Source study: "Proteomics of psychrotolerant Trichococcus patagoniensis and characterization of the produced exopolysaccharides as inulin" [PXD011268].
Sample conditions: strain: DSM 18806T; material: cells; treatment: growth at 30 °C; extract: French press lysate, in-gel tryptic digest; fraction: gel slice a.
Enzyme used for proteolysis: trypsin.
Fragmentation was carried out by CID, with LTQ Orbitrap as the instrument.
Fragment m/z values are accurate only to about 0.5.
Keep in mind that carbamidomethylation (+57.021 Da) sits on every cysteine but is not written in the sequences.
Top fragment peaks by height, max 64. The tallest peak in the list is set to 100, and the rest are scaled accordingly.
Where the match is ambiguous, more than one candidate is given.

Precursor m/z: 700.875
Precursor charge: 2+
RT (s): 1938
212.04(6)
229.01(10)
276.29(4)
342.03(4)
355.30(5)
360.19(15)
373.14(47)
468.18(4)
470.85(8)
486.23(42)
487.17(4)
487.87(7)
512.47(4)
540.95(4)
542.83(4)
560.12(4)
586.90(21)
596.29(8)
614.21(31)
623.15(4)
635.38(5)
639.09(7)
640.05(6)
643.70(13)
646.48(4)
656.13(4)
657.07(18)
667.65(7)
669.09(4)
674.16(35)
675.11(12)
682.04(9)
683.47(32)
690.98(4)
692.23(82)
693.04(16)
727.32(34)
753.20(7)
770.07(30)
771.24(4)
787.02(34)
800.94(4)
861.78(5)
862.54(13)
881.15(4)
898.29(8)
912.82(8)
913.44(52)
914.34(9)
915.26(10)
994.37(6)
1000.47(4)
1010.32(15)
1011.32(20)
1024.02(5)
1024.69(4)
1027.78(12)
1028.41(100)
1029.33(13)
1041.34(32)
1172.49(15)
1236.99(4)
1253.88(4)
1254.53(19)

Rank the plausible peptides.
NNMQWIKLPEK
Est. probability: 99%
Other candidates: none found

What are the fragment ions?
b2-NH3+ (212.04), b2+ (229.01), b3-H2O+ (342.03), b3+ (360.19), y3+ (373.14), y4-H2O+ (468.18), y4+ (486.23), y4+ iso1 (487.17), y9++ (586.90), y5-H2O+ (596.29), y5+ (614.21), y10++ (643.70), b5-H2O+ (656.13), b5-NH3+ (657.07), b5+ (674.16), b5+ iso1 (675.11), p-H2O++ (692.23), y6+ (727.32), b7-NH3+ (898.29), y7+ (913.44), y7+ iso1 (914.34), b7+ (915.26), a8+ (1000.47), b8-H2O+ (1010.32), b8-NH3+ (1011.32), b8+ (1028.41), b8+ iso1 (1029.33), y8+ (1041.34), y9+ (1172.49), b10+ (1254.53)

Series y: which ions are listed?
y3, y4, y5, y6, y7, y8, y9 and y10.

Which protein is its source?
Aldehyde-alcohol dehydrogenase (C8U37_1337, A0A2T5I843), residues 459 to 469.